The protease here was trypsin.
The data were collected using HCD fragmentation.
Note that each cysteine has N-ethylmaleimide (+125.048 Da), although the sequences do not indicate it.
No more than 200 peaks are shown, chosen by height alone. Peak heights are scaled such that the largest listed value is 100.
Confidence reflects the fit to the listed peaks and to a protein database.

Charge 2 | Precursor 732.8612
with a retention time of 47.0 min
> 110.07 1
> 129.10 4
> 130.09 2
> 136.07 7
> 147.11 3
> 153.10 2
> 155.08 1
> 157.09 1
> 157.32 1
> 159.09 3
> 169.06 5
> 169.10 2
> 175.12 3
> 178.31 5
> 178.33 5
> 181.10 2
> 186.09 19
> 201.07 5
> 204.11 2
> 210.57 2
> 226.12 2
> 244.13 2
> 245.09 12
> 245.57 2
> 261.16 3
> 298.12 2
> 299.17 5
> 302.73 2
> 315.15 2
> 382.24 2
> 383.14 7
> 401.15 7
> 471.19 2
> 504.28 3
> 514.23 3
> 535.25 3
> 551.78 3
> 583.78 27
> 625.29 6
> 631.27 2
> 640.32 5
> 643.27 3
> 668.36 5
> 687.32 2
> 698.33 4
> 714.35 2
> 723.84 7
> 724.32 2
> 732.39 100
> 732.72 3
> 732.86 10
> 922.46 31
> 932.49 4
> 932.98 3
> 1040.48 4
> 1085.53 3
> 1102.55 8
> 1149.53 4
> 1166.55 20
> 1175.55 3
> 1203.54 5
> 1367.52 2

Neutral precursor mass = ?
Take the m/z, subtract 1.00728, multiply what remains by 2, and you get 1463.708 Da.

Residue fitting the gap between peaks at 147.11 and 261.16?
The two peaks differ by 114.05; this matches asparagine (N), residue mass 114.04.

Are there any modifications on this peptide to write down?
Yes. Modification(s): oxidation on M5.

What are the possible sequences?
GQLPM(ox)PSIGYGSNK [near certain]

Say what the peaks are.
mz,ion
129.10,y1-H2O
130.09,y1-NH3
136.07,Y immonium
147.11,y1
169.06,b2-NH3
186.09,b2
244.13,y2-NH3
245.09,PM(ox) internal
261.16,y2
299.17,b3
535.25,y10++
551.78,y11-CH4SO++
583.78,y11++
625.29,y6
640.32,b6
723.84,precursor-H2O++
732.86,precursor++
922.46,y9
1102.55,y11-CH4SO
1149.53,y11-NH3
1166.55,y11

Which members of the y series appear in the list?
y1, y2, y6, y9, y10 and y11.

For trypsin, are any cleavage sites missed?
None present.

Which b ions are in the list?
b2, b3 and b6.

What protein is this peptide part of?
60S ribosomal protein l32 (Rt10032_c19g6132, A0A511KQC5, Rhodotorula toruloides), residues 47 to 60; number of other genes with the same peptide: 1.